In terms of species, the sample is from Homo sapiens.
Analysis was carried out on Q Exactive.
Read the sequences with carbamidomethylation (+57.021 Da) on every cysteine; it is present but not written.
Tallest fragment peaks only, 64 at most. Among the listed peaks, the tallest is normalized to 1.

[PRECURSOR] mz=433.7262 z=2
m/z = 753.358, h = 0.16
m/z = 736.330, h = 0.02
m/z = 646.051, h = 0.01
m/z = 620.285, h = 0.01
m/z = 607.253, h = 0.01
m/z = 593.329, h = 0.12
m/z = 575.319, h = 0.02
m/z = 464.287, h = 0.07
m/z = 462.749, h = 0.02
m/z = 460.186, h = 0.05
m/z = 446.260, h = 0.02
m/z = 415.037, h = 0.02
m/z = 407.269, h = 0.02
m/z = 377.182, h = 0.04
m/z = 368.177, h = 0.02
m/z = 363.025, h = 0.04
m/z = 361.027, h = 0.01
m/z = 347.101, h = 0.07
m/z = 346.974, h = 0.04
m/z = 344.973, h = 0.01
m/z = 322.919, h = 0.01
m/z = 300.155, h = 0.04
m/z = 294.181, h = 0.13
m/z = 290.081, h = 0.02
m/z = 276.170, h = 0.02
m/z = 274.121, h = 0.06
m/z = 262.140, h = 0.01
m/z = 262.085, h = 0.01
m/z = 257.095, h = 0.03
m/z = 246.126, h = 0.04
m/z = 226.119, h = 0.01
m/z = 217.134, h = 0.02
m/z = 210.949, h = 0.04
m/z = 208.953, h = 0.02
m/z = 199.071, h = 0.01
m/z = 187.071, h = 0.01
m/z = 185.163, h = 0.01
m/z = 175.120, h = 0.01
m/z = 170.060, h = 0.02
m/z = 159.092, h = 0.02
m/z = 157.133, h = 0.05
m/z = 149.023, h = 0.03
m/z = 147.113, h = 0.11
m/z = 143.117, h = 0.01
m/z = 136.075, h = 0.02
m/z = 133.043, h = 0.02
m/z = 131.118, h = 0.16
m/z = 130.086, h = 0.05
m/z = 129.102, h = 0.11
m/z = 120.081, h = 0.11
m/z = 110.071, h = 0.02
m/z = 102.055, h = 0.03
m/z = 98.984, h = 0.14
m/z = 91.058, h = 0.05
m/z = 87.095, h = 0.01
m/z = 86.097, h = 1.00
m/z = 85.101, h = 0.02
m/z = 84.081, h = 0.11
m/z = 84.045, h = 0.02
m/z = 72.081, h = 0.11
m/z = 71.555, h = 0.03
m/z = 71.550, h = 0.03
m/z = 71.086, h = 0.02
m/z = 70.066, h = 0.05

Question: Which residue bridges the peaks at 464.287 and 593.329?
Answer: Subtraction gives 129.042, which matches the residue mass of glutamate (E) (129.043).

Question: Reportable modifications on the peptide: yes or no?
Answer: Nope.

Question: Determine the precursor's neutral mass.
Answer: With 1.00728 as the proton mass, (m/z − 1.00728) × 2 = 865.438 Da.

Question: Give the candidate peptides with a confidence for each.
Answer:
* LCEGIFK (0.99)

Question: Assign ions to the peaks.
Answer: 86.10 [imm(L/I)], 753.36 [y6], 294.18 [y2], 593.33 [y5], 129.10 [y1-H2O], 84.08 [imm(K-NH3)], 147.11 [y1], 120.08 [imm(F)], 347.10 [internal CEG], 464.29 [y4], 274.12 [b2], 460.19 [b4], 130.09 [y1-NH3], 246.13 [a2], 300.16 [internal EGI], 377.18 [y6++], 102.06 [imm(E)], 575.32 [y5-H2O], 133.04 [imm(C(cam))], 290.08 [internal CE], 276.17 [y2-H2O], 84.05 [imm(E-H2O)], 368.18 [y6-H2O++], 407.27 [y3], 736.33 [y6-NH3], 187.07 [internal EG], 262.09 [internal CE-CO]